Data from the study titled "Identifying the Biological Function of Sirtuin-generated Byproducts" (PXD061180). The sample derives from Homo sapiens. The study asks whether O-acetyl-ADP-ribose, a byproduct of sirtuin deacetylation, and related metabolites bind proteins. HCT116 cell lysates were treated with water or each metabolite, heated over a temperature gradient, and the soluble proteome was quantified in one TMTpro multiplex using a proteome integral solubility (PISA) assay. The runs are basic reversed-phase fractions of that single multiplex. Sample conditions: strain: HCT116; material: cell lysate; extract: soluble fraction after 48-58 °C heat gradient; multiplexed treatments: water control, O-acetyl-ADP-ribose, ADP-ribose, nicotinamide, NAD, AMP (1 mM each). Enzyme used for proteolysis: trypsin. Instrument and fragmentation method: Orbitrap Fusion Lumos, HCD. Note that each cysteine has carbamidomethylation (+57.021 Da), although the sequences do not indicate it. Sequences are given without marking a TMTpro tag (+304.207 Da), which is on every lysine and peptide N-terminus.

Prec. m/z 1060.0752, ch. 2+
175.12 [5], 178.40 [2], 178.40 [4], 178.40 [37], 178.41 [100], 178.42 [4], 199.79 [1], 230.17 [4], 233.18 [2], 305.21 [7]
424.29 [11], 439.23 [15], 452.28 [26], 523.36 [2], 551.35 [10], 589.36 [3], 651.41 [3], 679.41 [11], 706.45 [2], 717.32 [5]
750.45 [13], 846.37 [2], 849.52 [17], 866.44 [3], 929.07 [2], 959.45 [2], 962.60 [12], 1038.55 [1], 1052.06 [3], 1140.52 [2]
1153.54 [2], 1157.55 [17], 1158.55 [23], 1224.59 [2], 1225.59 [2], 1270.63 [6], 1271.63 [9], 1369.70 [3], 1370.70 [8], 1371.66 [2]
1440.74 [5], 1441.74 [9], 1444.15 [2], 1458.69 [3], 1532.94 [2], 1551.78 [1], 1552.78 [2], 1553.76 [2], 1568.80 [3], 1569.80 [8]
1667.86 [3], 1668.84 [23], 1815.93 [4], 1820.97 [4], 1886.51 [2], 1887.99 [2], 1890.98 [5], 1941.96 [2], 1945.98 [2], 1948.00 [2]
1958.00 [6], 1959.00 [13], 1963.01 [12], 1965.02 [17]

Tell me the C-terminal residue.
R, that is, arginine.

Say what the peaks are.
175.12 = y1 +R, 439.23 = y3 +YT, 717.32 = y5 +YD, 846.37 = y6 +E, 959.45 = y7 +I, 1157.55 = y9 +PT, 1270.63 = y10 +I, 1369.70 = y11 +V, 1440.74 = y12 +A, 1568.80 = y13 +Q, 1667.86 = y14 +V, 452.28 = b1 +F, 551.35 = b2 +V, 679.41 = b3 +Q, 750.45 = b4 +A, 849.52 = b5 +V, 962.60 = b6 +I, 1140.52 = y9-NH3, 1551.78 = y13-NH3, 424.29 = a1, 523.36 = a2, 651.41 = a3, 305.21 = tag ion, 1158.55 = y9 13C, 1552.78 = y13-NH3 13C

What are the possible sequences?
- FVQAVIPTIEYDYTR (confident, 99%)

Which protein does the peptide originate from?
Ubiquitin-like-conjugating enzyme ATG3 (ATG3, Q9NT62), residues 296 to 310.

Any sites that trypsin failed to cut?
No site was missed.